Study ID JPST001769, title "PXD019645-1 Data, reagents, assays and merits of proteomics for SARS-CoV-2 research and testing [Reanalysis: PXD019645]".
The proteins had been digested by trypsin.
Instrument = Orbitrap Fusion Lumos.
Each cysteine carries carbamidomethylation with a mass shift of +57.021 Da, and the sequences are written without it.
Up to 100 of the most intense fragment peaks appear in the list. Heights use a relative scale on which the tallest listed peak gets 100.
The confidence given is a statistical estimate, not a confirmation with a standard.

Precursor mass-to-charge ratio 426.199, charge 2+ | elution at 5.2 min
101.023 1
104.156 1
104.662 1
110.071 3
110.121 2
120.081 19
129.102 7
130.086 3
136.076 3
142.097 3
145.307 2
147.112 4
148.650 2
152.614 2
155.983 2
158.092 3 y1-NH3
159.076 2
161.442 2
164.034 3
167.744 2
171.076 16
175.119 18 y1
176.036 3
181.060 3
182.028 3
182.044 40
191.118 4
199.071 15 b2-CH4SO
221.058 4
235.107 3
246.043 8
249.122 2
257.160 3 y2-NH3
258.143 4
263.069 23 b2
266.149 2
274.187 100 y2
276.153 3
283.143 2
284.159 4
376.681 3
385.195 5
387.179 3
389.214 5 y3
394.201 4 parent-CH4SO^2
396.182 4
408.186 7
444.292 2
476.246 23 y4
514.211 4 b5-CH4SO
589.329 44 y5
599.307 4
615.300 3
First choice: DM[Oxidation]LSDVR [firm, 99%]
PTMs: oxidation on M2
Formula: C33H58N10O14S
Calculated monoisotopic mass: 850.3855 Da
Share of listed intensity explained: 55%
Backbone bonds with an ion: 5 of 6
Precursor neutral mass: 850.383 Da
Residues the ladder does not order: D1-M2